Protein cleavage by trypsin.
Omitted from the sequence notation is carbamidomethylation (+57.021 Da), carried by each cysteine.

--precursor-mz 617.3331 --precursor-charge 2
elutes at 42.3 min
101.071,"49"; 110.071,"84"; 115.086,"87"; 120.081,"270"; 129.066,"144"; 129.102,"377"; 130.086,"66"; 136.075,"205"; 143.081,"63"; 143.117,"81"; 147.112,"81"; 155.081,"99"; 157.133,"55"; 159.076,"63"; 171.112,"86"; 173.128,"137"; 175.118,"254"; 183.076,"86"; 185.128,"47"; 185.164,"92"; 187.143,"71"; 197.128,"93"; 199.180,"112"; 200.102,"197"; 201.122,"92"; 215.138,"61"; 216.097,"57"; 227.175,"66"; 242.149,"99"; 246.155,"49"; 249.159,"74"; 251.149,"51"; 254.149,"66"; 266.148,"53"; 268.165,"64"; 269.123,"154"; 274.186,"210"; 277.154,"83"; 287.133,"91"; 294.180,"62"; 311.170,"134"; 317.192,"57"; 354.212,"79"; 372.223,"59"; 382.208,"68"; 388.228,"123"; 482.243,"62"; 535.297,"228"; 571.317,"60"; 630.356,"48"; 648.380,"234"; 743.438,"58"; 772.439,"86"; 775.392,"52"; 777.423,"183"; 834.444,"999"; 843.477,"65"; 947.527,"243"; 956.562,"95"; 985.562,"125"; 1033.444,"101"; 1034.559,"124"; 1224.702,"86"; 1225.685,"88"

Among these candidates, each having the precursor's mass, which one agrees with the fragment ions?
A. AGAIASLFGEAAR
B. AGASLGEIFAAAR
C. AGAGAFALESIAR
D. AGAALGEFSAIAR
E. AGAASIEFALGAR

Chosen: B (AGASLGEIFAAAR). b and y ions matched in the spectrum: 7 for A, 13 for B, 5 for C, 5 for D and 6 for E.

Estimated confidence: secure, 99%
Interpreted peaks: {"175.118": "y1", "246.155": "y2", "317.192": "y3", "388.228": "y4", "535.297": "y5", "648.380": "y6", "777.423": "y7", "834.444": "y8", "947.527": "y9", "1034.559": "y10", "129.066": "b2", "200.102": "b3", "287.133": "b4", "269.123": "b4-H2O", "382.208": "b5-H2O", "101.071": "a2", "115.086": "internal-AA-CO", "143.081": "internal-AA", "143.117": "internal-LG-CO", "159.076": "internal-AS", "171.112": "internal-LG", "173.128": "internal-SL-CO", "201.122": "internal-SL", "216.097": "internal-GAS", "120.081": "immonium F"}